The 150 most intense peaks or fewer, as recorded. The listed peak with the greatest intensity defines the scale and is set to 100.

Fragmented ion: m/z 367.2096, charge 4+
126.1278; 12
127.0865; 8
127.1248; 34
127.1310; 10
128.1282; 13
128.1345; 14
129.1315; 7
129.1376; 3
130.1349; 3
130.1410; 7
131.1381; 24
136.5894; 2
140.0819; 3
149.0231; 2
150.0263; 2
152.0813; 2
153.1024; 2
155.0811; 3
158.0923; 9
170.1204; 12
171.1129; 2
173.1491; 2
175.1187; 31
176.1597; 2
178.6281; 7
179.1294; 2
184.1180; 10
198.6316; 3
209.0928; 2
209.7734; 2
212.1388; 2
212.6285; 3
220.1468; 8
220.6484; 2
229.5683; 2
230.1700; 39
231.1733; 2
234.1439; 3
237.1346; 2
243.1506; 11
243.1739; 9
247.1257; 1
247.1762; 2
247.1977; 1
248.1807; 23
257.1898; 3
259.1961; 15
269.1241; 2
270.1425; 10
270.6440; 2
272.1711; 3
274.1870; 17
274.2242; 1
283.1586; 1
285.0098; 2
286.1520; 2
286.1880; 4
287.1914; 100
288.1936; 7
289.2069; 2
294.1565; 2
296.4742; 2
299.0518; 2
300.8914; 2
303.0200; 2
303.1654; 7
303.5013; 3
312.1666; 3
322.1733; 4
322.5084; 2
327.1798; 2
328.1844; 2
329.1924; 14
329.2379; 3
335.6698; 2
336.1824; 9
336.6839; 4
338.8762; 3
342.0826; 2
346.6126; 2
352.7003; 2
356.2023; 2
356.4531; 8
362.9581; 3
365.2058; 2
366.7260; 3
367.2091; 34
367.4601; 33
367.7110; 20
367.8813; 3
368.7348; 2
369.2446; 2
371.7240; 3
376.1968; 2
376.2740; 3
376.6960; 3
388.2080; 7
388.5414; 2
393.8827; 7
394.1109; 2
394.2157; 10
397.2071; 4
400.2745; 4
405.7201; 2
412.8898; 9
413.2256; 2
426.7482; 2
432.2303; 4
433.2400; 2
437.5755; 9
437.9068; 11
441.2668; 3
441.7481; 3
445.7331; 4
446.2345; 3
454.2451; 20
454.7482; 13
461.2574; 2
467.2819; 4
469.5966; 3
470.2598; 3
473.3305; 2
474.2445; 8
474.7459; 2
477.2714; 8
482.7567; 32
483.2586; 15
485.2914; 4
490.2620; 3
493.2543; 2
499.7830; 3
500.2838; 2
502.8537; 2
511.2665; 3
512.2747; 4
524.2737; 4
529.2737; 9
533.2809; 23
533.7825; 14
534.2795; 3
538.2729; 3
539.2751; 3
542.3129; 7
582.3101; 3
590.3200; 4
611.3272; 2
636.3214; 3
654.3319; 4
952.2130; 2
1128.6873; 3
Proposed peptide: [+229.1629]-GPTGPRGERGPR
P(correct): 99%
Modified residues: a TMT 6/10/11-plex tag on the N-terminus
Theoretical neutral mass: 1464.8112 Da
Precursor error: -1.3 ppm
Bonds covered: 9 of 11
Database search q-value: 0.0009
Protein match: Collagen alpha-1(V) chain (COL5A1, P20908)
Taxon: Homo sapiens
Observed mass: 1464.809 Da
Fragment annotation:
175.12	y1 +R
272.17	y2 +P
136.59	y2^2
329.19	y3 +G
243.15	y4^2 +R
336.18	y6^2 +GE
590.32	y11^2
393.88	y11^3
287.19	b1 +[+229.1629]-G
485.29	b3 +PT
542.31	b4 +G
426.75	b7^2 +PRG
158.09	y1-17
312.17	y3-17
654.33	y6-17
327.18	y6-18^2
405.72	y7-17^2
454.25	y8-17^2
533.28	y10-17^2
467.28	b3-18
482.76	b8-17^2
259.20	a1
367.21	p^4
127.09	int(GP-28)
155.08	int(GP)
286.15	int(ER)
230.17	cleaved tag
126.13	tag reporter
127.12	tag reporter
127.13	tag reporter
128.13	tag reporter
128.13	tag reporter
129.13	tag reporter
129.14	tag reporter
130.13	tag reporter
130.14	tag reporter
131.14	tag reporter
231.17	cleaved tag isotope
288.19	b1 isotope
336.68	y6^2 isotope
367.46	p^4 isotope
367.71	p^4 2nd isotope
394.22	y11^3 isotope
454.75	y8-17^2 isotope
483.26	b8-17^2 isotope
533.78	y10-17^2 isotope
534.28	y10-17^2 2nd isotope

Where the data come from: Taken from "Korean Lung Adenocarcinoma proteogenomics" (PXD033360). The sample comes from Homo sapiens. Sample conditions: material: lung tissue; clinical group: never-smoker lung adenocarcinoma without EGFR or ALK alteration; extract: tryptic peptides, high-pH reversed-phase fraction, global proteome; fraction: 6. Proteolytic enzyme: trypsin. Instrument: Q Exactive, HCD.